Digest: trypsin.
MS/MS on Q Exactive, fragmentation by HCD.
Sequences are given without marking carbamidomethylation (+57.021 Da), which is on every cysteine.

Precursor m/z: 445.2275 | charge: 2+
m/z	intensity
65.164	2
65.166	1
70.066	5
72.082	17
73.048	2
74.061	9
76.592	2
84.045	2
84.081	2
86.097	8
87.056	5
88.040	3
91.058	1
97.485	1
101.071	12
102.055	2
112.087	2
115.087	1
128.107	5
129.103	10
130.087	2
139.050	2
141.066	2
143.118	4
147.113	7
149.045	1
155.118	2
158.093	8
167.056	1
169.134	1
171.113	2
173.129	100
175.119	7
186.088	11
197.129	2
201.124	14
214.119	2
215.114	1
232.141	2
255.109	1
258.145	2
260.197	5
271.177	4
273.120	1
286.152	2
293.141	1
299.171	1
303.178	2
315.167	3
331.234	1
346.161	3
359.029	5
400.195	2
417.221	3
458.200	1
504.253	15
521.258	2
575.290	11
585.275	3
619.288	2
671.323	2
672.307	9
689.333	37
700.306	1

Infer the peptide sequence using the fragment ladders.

Precursor (2+) at m/z 445.2275: neutral mass 888.440 Da.

y series | from C-terminus | start H2O + H+ (19.018):
y1 175.119: +156.101 = R
y2 232.141: +57.022 = G
y3 303.178: +71.037 = A
y4 417.221: +114.043 = N
y5 504.253: +87.032 = S
y6 575.290: +71.037 = A
y7 689.333: +114.043 = N
Difference between MH+ and the last y ion: 200.11 = a gap consistent with L/I + S, or T + V

Reading the b ions from the N-terminus, with a proton (1.007) as the start:
b2 201.124: +200.117 = a gap consistent with L/I + S, or T + V
b3 315.167: +114.043 = N

Combined: {200.117}NASNAGR. These steps give only the mass of each gap.

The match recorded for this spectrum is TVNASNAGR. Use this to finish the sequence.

- TV: calculated 200.116, observed 200.117
Its calculated mass is 888.441 Da, and the precursor gives 888.440.

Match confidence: 0.99
Peak assignments: 173.129: a2+, 689.333: y7+, 72.082: imm. V, 504.253: y5+, 201.124: b2+, 575.290: y6+, 186.088: int. NA, 74.061: a1+, 672.307: y7-NH3+, 158.093: y1-NH3+, 175.119: y1+, 87.056: imm. N, 417.221: y4+, 315.167: b3+, 232.141: y2+, 671.323: y7-H2O+, 400.195: y4-NH3+, 303.178: y3+, 286.152: y3-NH3+, 214.119: int. VN, 112.087: imm. R-NH3, 255.109: int. NAS-H2O, 215.114: y2-NH3+, 273.120: int. NAS